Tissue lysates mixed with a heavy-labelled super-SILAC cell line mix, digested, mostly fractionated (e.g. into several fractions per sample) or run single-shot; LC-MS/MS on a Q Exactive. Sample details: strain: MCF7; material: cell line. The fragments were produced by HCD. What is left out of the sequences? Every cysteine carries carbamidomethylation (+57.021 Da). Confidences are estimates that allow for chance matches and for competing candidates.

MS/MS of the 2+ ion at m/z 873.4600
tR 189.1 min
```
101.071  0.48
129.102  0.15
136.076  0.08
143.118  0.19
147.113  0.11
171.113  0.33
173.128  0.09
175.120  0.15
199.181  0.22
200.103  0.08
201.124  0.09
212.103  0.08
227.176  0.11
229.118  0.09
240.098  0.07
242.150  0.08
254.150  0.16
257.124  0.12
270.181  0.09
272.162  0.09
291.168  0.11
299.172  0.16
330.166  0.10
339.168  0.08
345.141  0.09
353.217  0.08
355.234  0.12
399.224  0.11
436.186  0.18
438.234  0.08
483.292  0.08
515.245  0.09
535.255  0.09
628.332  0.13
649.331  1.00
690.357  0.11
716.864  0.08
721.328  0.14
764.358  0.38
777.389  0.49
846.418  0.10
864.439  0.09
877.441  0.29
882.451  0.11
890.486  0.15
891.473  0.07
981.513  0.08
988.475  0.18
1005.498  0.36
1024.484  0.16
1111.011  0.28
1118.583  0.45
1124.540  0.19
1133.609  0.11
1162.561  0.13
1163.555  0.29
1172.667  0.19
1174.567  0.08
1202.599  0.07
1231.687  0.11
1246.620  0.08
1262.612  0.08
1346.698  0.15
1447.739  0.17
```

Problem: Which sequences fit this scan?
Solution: {"VAQTDLLQIDPNFGSK": 0.99}

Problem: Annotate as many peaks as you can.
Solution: 101.071 -> imm(Q) | 129.102 -> y1-18 | 143.118 -> a2 | 147.113 -> y1 | 171.113 -> b2 | 200.103 -> internal AQ | 201.124 -> internal DL-28 | 212.103 -> internal PN | 229.118 -> internal DL | 242.150 -> internal LQ | 291.168 -> y3 | 299.172 -> b3 | 330.166 -> internal TDL | 345.141 -> internal QTD | 438.234 -> y4 | 515.245 -> b5 | 535.255 -> y5-17 | 628.332 -> b6 | 649.331 -> y6 | 764.358 -> y7 | 877.441 -> y8 | 988.475 -> y9-17 | 1005.498 -> y9 | 1118.583 -> y10 | 1346.698 -> y12 | 1447.739 -> y13
Probable co-eluting peptide: LIQQVAQEIWVCEK, charge 2, m/z 872.46; its peaks: 227.176 -> b2 | 355.234 -> b3 | 436.186 -> y3 | 483.292 -> b4 | 1162.561 -> y9